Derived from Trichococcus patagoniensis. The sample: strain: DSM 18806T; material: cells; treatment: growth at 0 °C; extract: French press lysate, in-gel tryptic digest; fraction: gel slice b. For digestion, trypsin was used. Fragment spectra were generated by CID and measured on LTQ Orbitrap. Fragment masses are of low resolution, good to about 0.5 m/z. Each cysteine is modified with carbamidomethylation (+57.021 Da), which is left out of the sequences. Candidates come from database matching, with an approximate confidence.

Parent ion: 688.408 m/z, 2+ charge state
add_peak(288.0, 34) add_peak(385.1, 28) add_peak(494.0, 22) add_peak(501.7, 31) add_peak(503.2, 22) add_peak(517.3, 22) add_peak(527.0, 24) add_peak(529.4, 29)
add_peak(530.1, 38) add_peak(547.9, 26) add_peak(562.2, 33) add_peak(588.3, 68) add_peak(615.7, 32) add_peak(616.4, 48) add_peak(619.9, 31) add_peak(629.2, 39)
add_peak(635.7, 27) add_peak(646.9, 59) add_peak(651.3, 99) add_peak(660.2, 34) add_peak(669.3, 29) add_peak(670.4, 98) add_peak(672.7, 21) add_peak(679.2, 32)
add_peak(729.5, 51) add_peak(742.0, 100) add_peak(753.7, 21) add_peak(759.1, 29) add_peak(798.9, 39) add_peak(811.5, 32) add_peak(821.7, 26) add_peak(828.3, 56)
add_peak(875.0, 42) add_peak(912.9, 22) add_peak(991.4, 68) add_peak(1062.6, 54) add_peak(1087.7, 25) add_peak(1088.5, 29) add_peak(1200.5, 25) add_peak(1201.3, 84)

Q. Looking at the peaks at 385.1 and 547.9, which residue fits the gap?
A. The match is tyrosine (Y): gap 162.8, residue mass 163.1.

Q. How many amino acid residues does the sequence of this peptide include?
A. Peptide length = 12 residues.

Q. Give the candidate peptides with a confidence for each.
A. SILAYVLDNVLR - 0.99

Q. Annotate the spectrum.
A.
y2 288.0
y5 616.4
y6 729.5
y7 828.3
y8 991.4
y9 1062.6
y10^2 588.3
b4 385.1
b5 547.9
b10 1088.5
b5-H2O 530.1
b6-H2O 629.2
precursor-H2O^2 679.2

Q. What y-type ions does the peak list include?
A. y2, y5, y6, y7, y8, y9 and y10.